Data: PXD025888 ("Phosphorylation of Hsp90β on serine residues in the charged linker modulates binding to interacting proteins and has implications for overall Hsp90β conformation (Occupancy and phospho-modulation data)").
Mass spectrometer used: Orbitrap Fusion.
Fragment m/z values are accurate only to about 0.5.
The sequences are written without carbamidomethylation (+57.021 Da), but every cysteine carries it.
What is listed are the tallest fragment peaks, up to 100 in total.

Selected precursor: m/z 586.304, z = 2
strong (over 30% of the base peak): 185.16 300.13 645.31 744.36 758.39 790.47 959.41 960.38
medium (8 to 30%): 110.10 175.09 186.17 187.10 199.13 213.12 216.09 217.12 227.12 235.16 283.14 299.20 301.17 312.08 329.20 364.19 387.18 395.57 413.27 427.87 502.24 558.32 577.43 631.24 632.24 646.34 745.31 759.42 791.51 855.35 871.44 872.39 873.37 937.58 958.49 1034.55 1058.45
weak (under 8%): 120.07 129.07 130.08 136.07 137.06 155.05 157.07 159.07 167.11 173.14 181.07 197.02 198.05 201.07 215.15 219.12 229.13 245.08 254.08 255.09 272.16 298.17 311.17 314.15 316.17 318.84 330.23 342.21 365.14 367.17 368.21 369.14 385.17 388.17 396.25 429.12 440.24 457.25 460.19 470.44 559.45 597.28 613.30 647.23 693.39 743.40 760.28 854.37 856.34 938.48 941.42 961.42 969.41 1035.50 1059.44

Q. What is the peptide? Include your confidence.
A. {"LVSQIEDAMR(+10.01)": 0.99}

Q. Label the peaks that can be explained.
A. y1-H2O (167.11); a2 or y1 (185.16); b2 (213.12); a3 (272.16); y2-H2O (298.17); y2-NH3 (299.20); b3 (300.13); y2 (316.17); y3 (387.18); y3 13C (388.17); y4 (502.24); parent-H2O^2 (577.43); y5-H2O (613.30); y5 (631.24); y5 13C (632.24); y6 (744.36); y6 13C (745.31); y7-H2O (854.37); y7-NH3 (855.35); y7 (872.39); y7 13C (873.37); y8-H2O (941.42); y8 (959.41); y8 13C (960.38); b9-H2O (969.41); y9 (1058.45); y9 13C (1059.44)

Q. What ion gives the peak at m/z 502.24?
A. At m/z 502.24 the ion is y4, which denotes the last 4 residues (DAMR), charge 1+.